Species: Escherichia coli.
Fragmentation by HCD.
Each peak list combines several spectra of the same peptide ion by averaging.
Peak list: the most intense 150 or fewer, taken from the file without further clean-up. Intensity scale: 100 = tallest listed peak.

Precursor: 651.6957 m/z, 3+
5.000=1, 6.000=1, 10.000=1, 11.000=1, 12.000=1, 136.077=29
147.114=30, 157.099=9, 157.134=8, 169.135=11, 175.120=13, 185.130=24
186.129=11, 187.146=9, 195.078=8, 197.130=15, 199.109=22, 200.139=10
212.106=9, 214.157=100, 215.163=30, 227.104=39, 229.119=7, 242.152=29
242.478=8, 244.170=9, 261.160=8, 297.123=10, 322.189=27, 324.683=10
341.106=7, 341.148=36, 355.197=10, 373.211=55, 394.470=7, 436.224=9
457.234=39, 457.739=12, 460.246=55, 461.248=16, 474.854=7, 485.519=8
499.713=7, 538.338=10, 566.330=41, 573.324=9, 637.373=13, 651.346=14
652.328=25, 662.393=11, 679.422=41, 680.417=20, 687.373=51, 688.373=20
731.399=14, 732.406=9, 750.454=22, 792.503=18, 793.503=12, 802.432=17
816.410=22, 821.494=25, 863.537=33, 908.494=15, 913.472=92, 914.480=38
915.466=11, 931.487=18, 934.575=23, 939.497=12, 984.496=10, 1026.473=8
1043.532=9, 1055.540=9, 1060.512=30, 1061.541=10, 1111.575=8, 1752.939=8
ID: LQM[+15.9949]QLIIA[+42.0470]APENISPEK
Confidence in the match: 0.99
Also possible: none close
Modified residues: oxidation on M3 and trimethylation on A8 | Molecular formula: C87H149N21O27S | Monoisotopic mass: 1952.0652 Da | Bonds covered: 10 of 16 | Protein: Chromosome partition protein MukB (mukB, P22523) | Protein positions: 1426-1442 | Residues whose order the peaks leave open: L1-Q2, M3-L5, I6-A8, P15-E16
Assignments: 147.114 y1, 214.157 a2, 215.163 a2 M+1, 242.152 b2, 341.148 PEN internal, 355.197 y3-H2O, 373.211 y3, 457.234 y8++, 457.739 y8++ M+1, 460.246 y4, 461.248 y4 M+1, 566.330 b5-CH4SO, 573.324 y5, 662.393 y12++, 679.422 b6-CH4SO, 680.417 b6-CH4SO M+1, 687.373 y6, 688.373 y6 M+1, 792.503 b7-CH4SO, 793.503 b7-CH4SO M+1, 816.410 y7, 913.472 y8, 914.480 y8 M+1, 984.496 y9